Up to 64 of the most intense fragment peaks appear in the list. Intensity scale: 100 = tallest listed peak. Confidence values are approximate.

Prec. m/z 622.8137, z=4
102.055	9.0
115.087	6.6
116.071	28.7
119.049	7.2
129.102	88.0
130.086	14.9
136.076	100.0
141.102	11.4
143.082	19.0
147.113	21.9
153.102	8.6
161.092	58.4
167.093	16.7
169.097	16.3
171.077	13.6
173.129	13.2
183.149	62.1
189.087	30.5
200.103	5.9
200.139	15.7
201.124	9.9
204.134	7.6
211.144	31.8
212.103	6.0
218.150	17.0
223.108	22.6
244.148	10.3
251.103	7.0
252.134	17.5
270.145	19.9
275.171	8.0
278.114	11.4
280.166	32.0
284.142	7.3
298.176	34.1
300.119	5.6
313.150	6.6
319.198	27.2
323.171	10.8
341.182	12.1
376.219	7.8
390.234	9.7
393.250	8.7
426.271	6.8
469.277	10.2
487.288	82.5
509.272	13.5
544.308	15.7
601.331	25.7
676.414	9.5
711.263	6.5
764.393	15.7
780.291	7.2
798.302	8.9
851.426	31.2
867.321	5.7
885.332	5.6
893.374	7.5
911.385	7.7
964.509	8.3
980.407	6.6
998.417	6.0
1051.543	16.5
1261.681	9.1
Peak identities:
147.11  y1 +K
218.15  y2 +A
319.20  y3 +T
390.23  y4 +A
487.29  y5 +P
244.15  y5 2+
601.33  y6 +N
764.39  y7 +Y
851.43  y8 +S
964.51  y9 +I
1051.54  y10 +S
1261.68  y12 +PL
189.09  b2 +TS
129.10  y1-H2O
130.09  y1-NH3
200.14  y2-H2O
201.12  y2-NH3
469.28  y5-H2O
171.08  b2-H2O
300.12  b3-H2O
161.09  a2
141.10  internal PA-CO
169.10  internal PA
183.15  internal PL-CO
211.14  internal PL
212.10  internal NP
223.11  internal SY-CO
251.10  internal SY
252.13  internal PAT-H2O
270.15  internal PAT
278.11  internal YN
280.17  internal PLS-H2O
298.18  internal PLS
341.18  internal PATA
426.27  internal SLKP
102.06  imm(E)
136.08  imm(Y)
First choice: TSEANH[Carbamidomethyl]DSSLKPLSISYNPATAK - 35%; else TSEANHDSSLK[Carbamidomethyl]PLSISYNPATAK - 25%; else TSEANHD[Carbamidomethyl]SSLKPLSISYNPATAK - 10%
Observed mass: 2487.226 Da

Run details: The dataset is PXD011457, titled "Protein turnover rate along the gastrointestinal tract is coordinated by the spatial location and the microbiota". Sample from Mus musculus. Experimental condition: fraction: SAX fraction pH 11. The protease here was trypsin. Ion dissociation was performed by HCD.